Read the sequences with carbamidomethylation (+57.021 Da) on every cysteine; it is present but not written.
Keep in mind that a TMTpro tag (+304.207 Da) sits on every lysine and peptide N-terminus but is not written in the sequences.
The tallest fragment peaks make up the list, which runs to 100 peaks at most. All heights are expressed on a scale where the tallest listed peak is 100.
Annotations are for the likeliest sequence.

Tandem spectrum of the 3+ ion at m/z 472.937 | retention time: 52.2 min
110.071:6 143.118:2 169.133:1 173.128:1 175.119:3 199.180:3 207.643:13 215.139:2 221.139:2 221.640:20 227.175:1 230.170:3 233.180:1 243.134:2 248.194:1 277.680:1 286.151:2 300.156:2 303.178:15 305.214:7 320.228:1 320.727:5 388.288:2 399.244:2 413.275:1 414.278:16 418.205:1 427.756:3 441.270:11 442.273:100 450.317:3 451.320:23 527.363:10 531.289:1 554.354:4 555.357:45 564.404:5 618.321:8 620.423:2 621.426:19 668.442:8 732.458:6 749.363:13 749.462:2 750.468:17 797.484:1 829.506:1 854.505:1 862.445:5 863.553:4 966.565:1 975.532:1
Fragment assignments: 442.273 (b1); 555.357 (b2); 221.640 (b1 2+); 414.278 (a1); 303.178 (y2); 749.363 (y6); 527.363 (a2); 618.321 (y5); 668.442 (b3); 305.214 (tag ion); 110.071 (Imm-H); 862.445 (y7); 199.180 (int. LL-CO); 175.119 (y1); 286.151 (y2-NH3); 975.532 (y8); 418.205 (y3); 531.289 (y4); 227.175 (int. LL)
Call: HLLMSIDQR [99%]
Bond coverage: 8 of 8 | Protein match: Small ribosomal subunit protein uS15m (Mrps15, Q5XI37) | Residues the ladder does not order: none
Another precursor seems to contribute: HIIEGLK/3 at m/z 473.31, with 451.320 (y1); 564.404 (y2); 621.426 (y3); 750.468 (y4); 797.484 (b4); 854.505 (b5); 863.553 (y5)

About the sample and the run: The origin of the sample is Rattus norvegicus. Sample conditions: material: hippocampus; time: young adult (8 weeks old at start); tmt mix: ethanol gavage and water gavage rats; fraction: 10. enzyme=trypsin. MS used: Q Exactive HF.